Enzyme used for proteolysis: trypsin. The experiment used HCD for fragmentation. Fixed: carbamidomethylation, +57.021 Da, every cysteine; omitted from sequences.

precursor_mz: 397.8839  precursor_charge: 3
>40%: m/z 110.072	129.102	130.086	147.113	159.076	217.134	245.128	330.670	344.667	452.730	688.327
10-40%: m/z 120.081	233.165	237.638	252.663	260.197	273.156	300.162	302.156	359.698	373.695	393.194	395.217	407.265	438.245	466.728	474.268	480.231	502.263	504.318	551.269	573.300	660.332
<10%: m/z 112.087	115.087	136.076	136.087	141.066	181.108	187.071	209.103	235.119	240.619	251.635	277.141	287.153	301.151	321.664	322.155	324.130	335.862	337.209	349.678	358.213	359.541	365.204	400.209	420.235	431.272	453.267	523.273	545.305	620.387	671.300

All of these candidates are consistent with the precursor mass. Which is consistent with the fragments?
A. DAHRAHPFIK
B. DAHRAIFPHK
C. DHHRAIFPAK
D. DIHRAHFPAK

DAHRAHPFIK, option A.

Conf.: firm
Annotated peaks: 110.072 imm H, 112.087 imm R-NH3, 120.081 imm F, 129.102 y1-H2O, 130.086 y1-NH3, 147.113 y1, 159.076 a2, 181.108 internal AH-CO, 187.071 b2, 209.103 internal AH, 217.134 internal PF-CO, 235.119 internal HP, 240.619 b4++, 245.128 internal PF, 252.663 y4++, 260.197 y2, 324.130 b3, 335.862 y8+++, 344.667 b6++, 358.213 internal PFI, 359.541 y9+++, 365.204 internal AHR, 393.194 b7++, 407.265 y3, 466.728 b8++, 480.231 b4, 502.263 internal HRAH, 504.318 y4, 523.273 b9++, 551.269 b5, 660.332 a6, 671.300 b6-NH3, 688.327 b6